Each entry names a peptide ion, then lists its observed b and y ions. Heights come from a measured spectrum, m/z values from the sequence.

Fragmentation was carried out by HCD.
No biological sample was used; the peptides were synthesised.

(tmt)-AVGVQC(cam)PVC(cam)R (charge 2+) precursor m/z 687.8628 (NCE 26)
(175.119,54) "y1"; (301.207,94) "b1"; (335.150,11) "y2"; (400.276,96) "b2"; (457.297,25) "b3"; (531.271,33) "y4"; (537.763,6) "y9++"; (556.366,49) "b4"; (684.424,47) "b5"; (691.301,28) "y5";
(819.360,39) "y6"; (844.455,76) "b6"; (918.428,16) "y7"; (975.450,100) "y8"; (1040.576,39) "b8"; (1074.518,78) "y9"; (1200.607,29) "b9"

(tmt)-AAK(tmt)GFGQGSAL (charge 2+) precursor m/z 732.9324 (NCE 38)
(132.102,8) "y1"; (203.139,12) "y2"; (290.171,1) "y3"; (301.207,34) "b1"; (347.193,2) "y4"; (372.244,18) "b2"; (467.300,25) "b5++"; (475.251,1) "y5"; (495.810,25) "b6++"; (532.273,2) "y6";
(559.840,63) "b7++"; (588.351,60) "b8++"; (631.867,100) "b9++"; (667.385,44) "b10++"; (729.502,7) "b3"; (786.524,5) "b4"; (933.592,5) "b5"; (990.614,4) "b6"; (1093.620,4) "y9"; (1118.672,3) "b7";
(1164.657,8) "y10"; (1175.694,2) "b8"; (1262.726,1) "b9"

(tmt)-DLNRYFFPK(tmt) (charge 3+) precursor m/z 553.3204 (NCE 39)
(237.168,18) "y2++"; (310.702,2) "y3++"; (345.197,24) "b1"; (364.716,26) "b4++"; (376.276,27) "y1"; (446.248,5) "b5++"; (458.281,14) "b2"; (473.328,100) "y2"; (519.782,9) "b6++"; (543.819,3) "y6++";
(572.324,8) "b3"; (593.316,10) "b7++"; (600.840,3) "y7++"; (620.397,18) "y3"; (641.843,3) "b8++"; (657.382,33) "y8++"; (767.465,9) "y4"; (930.529,5) "y5"; (1038.557,1) "b6"; (1185.625,3) "b7"

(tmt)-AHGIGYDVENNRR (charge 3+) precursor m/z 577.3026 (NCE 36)
(166.114,1) "y2++"; (175.119,32) "y1"; (219.637,11) "b2++"; (223.135,2) "y3++"; (248.147,19) "b3++"; (280.157,24) "y4++"; (301.207,14) "b1"; (304.690,7) "b4++"; (331.220,2) "y2"; (333.200,21) "b5++";
(344.678,3) "y5++"; (394.212,100) "y6++"; (414.732,3) "b6++"; (438.266,15) "b2"; (451.726,2) "y7++"; (472.245,42) "b7++"; (495.288,29) "b3"; (521.780,3) "b8++"; (533.257,1) "y8++"; (559.306,5) "y4";
(561.768,5) "y9++"; (586.301,3) "b9++"; (608.372,11) "b4"; (618.310,3) "y10++"; (646.821,14) "y11++"; (665.393,13) "b5"; (688.349,3) "y5"; (715.350,19) "y12++"; (778.394,15) "b12++"; (828.457,5) "b6";
(902.444,2) "y7"; (943.484,33) "b7"; (1042.552,2) "b8"; (1065.507,2) "y8"; (1122.529,3) "y9"; (1171.594,4) "b9"

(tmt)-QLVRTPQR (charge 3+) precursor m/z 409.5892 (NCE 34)
(175.119,80) "y1"; (200.619,11) "y3++"; (303.178,6) "y2"; (358.229,63) "b1"; (363.745,46) "b4++"; (378.727,3) "y6++"; (400.230,54) "y3"; (414.269,40) "b5++"; (435.269,14) "y7++"; (462.795,6) "b6++";
(471.313,100) "b2"; (501.278,40) "y4"; (526.824,66) "b7++"; (570.381,17) "b3"

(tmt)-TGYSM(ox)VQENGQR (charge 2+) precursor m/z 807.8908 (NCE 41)
(175.119,100) "y1"; (303.178,8) "y2"; (331.218,39) "b1"; (360.199,23) "y3"; (388.239,41) "b2"; (474.242,68) "y4"; (551.303,50) "b3"; (603.284,14) "y5"; (638.335,65) "b4"; (731.343,16) "y6";
(785.370,15) "b5"; (830.411,27) "y7"; (884.439,6) "b6"

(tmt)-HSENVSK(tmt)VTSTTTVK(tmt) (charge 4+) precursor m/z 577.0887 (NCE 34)
(292.156,3) "b3++"; (349.177,13) "b4++"; (367.229,3) "b1"; (376.276,34) "y1"; (398.711,4) "b5++"; (414.240,10) "b7+++"; (447.263,7) "b8+++"; (454.261,1) "b2"; (475.344,18) "y2"; (480.945,4) "b9+++";
(576.392,14) "y3"; (577.321,100) "b12+++"; (583.304,3) "b3"; (620.856,8) "b7++"; (670.390,6) "b8++"; (677.440,6) "y4"; (697.347,6) "b4"; (720.914,4) "b9++"; (755.466,5) "y10++"; (764.430,4) "b10++";
(796.415,8) "b5"; (814.954,2) "b11++"; (865.519,4) "y6"

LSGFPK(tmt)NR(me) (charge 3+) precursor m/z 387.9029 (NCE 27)
(189.135,3) "y1"; (201.123,5) "b2"; (379.248,25) "y4++"; (452.782,4) "y5++"; (481.293,60) "y6++"; (524.809,100) "y7++"

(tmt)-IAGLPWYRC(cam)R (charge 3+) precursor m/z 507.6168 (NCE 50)
(175.119,26) "y1"; (327.661,1) "y4++"; (335.150,14) "y2"; (343.254,50) "b1"; (414.291,61) "b2"; (469.227,4) "y6++"; (471.313,100) "b3"; (584.397,17) "b4"; (654.314,1) "y4"; (937.446,1) "y6"

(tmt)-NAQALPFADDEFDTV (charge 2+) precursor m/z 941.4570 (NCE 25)
(219.134,7) "y2"; (344.213,2) "b1"; (415.250,3) "b2"; (543.309,7) "b3"; (614.346,21) "b4"; (727.430,100) "b5"; (824.483,3) "b6"; (911.363,2) "y8"; (971.551,10) "b7"; (1042.588,10) "b8";
(1155.484,21) "y10"; (1157.615,3) "b9"; (1268.568,2) "y11"; (1272.642,3) "b10"; (1401.685,9) "b11"; (1548.753,2) "b12"; (1663.780,2) "b13"

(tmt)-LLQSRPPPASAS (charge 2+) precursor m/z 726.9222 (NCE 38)
(106.050,3) "y1"; (177.087,4) "y2"; (264.119,3) "y3"; (343.254,76) "b1"; (432.209,16) "y5"; (456.338,43) "b2"; (462.795,7) "b6++"; (511.321,4) "b7++"; (529.262,52) "y6"; (559.848,8) "b8++";
(584.397,45) "b3"; (595.366,17) "b9++"; (626.314,100) "y7"; (638.882,35) "b10++"; (671.429,17) "b4"; (674.401,24) "b11++"; (827.530,31) "b5"; (869.448,17) "y9"; (924.583,2) "b6"; (997.506,20) "y10";
(1110.590,46) "y11"; (1189.725,3) "b9"; (1276.757,2) "b10"

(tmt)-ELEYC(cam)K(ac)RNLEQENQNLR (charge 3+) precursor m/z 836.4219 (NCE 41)
(175.119,100) "y1"; (288.203,22) "y2"; (359.213,75) "b1"; (402.246,17) "y3"; (472.297,35) "b2"; (530.305,12) "y4"; (601.339,85) "b3"; (625.824,13) "b7++"; (644.347,35) "y5"; (682.845,15) "b8++";
(739.387,9) "b9++"; (764.403,35) "b4"; (773.390,20) "y6"; (803.908,38) "b10++"; (867.938,17) "b11++"; (901.449,34) "y7"; (924.433,18) "b5"; (953.963,17) "y14++"; (989.481,17) "b13++"; (1030.491,27) "y8";
(1075.026,7) "y16++"; (1094.539,10) "b6"; (1110.531,7) "b15++"; (1143.575,15) "y9"; (1167.073,6) "b16++"; (1257.618,17) "y10"

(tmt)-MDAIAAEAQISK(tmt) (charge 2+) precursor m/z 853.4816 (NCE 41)
(361.211,17) "b1"; (376.276,29) "y1"; (463.308,37) "y2"; (476.238,100) "b2"; (547.275,67) "b3"; (576.392,18) "y3"; (660.359,42) "b4"; (704.450,9) "y4"; (731.396,34) "b5"; (775.488,11) "y5";
(802.433,19) "b6"; (904.530,6) "y6"; (931.476,21) "b7"; (975.567,6) "y7"; (1002.513,9) "b8"; (1046.604,8) "y8"; (1130.571,7) "b9"; (1159.688,2) "y9"; (1230.725,1) "y10"; (1243.655,1) "b10"